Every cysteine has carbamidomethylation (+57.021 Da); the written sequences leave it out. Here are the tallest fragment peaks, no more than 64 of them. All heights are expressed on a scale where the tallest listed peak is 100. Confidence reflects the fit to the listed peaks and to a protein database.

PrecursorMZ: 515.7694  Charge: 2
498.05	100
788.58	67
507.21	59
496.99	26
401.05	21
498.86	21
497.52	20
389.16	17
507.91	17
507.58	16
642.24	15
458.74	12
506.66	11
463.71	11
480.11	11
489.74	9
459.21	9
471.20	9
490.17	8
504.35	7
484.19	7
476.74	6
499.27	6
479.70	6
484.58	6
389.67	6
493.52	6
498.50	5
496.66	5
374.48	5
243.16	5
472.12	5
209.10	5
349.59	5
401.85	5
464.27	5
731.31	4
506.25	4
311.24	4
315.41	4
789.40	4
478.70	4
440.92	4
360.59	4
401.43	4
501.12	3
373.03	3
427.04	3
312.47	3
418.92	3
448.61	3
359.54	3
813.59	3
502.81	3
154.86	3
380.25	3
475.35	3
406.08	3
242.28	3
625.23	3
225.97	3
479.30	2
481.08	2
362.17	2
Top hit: NKGNIDGNAK
Confidence: 99%
Close rivals: none close
Formula: C41H71N15O16
Bonds covered: 5 of 9
Interpreted peaks: [(243.16, "b(2)+"), (389.16, "y(4)+"), (458.74, "y(9)++"), (504.35, "y(5)+"), (507.21, "precursor-H2O++"), (625.23, "b(6)-NH3+"), (642.24, "b(6)+"), (731.31, "y(7)+"), (788.58, "y(8)+"), (789.40, "y(8)+ iso1")]

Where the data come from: The sample is from Arabidopsis thaliana. Proteins were subjected to digestion with trypsin. The instrument was Orbitrap Fusion, and the fragmentation method was CID. Fragments were measured at unit resolution, so match them within 0.5 m/z.